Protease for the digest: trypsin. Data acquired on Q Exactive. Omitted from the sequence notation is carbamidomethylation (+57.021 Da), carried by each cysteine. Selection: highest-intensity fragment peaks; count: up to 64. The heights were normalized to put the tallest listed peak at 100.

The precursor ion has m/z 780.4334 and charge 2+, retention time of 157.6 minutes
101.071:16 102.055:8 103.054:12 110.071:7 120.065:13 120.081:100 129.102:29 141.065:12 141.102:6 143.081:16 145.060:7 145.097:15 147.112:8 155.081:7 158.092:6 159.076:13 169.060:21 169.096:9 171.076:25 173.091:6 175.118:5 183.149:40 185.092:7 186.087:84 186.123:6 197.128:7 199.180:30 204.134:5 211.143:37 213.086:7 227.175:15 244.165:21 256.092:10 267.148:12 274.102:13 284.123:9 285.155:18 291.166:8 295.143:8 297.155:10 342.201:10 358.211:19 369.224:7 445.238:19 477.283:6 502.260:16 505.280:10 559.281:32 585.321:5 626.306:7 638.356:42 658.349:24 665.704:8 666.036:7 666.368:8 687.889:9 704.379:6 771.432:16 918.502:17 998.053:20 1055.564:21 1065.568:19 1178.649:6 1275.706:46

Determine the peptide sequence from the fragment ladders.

The precursor is at m/z 780.4334, its charge is 2+, and its neutral mass is 1558.852 Da.

y ions in order from the C-terminus, measured from water plus a proton (19.018):
y1 147.112: +128.094 = K
y2 204.134: +57.022 = G
y3 291.166: +87.032 = S
y5 445.238: +154.072 = maybe G + P; order not shown
y6 502.260: +57.022 = G
y7 559.281: +57.021 = G
y8 658.349: +99.068 = V
y9 771.432: +113.083 = L/I
y10 918.502: +147.070 = F
y11 1065.568: +147.066 = F
y12 1178.649: +113.081 = L/I
y13 1275.706: +97.057 = P
Step from the final y ion to the whole peptide (MH+): 284.15 = maybe Q + R; order not shown

We read the b series from the N-terminus, starting from a proton (1.007):
b2 186.087: +185.080 = maybe A + N, or G + Q; order not shown
b3 285.155: +99.068 = V

Putting the steps together: (185.080 Da)VPLFFLVGG(154.072 Da)SGK. This is not a full sequence. Any L could be I.

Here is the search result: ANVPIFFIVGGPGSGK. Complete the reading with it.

185.080 = AN (calculated 185.080)
154.072 = PG (calculated 154.074)
Calculated mass 1558.851 Da; observed 1558.852 Da.

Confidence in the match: 99%
Fragment annotation:
| m/z | ion |
|---|---|
| 120.081 | imm. F |
| 186.087 | b2+ |
| 1275.706 | y13+ |
| 638.356 | y13++ |
| 183.149 | int. PI-CO |
| 211.143 | int. PI |
| 559.281 | y7+ |
| 129.102 | y1-H2O+ |
| 658.349 | y8+ |
| 169.060 | b2-NH3+ |
| 358.211 | int. PIF |
| 445.238 | y5+ |
| 1065.568 | y11+ |
| 285.155 | b3+ |
| 918.502 | y10+ |
| 502.260 | y6+ |
| 771.432 | y9+ |
| 267.148 | int. FF-CO |
| 505.280 | int. PIFF |
| 687.889 | y14++ |
| 147.112 | y1+ |
| 295.143 | int. FF |
| 291.166 | y3+ |
| 197.128 | int. VP |
| 145.060 | int. GS |
| 155.081 | int. GP |
| 477.283 | b5-H2O+ |
| 158.092 | a2+ |
| 1178.649 | y12+ |
| 186.123 | y2-H2O+ |
| 204.134 | y2+ |